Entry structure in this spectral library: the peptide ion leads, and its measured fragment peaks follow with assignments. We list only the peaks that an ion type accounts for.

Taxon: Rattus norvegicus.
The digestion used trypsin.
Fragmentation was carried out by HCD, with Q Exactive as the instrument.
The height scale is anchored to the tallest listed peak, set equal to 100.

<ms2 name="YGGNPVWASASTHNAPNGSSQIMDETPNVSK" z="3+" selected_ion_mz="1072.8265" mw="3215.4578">
<masses>159.091 169.134 197.128 212.102 221.092 229.093 234.144 278.114 311.170 364.162 392.155 454.245 472.181 489.206 544.312 571.252 588.276 645.352 852.399 889.429 1020.464 1186.535 1222.063 1306.589 1315.095 1348.647 1413.151 1492.697 1513.684 1703.799</masses>
<heights>12 30 16 33 15 10 16 17 28 10 57 9 49 11 100 59 31 32 9 16 55 10 30 32 43 12 29 12 12 52</heights>
<ann>"imm W" "internal PV-28" "internal PV" "internal NP" "b2" "internal GGN" "y2" "b3" "internal NPV" "a4" "b4" "internal PVWA" "b5-17" "b5" "y5" "b6-17" "b6" "y6" "y16^2" "y8" "y9" "y23^2" "b24^2" "y25-17^2" "y25^2" "y12" "y27^2" "y14" "b15" "y16"</ann>
</ms2>
Confidence in the match: very high, 99%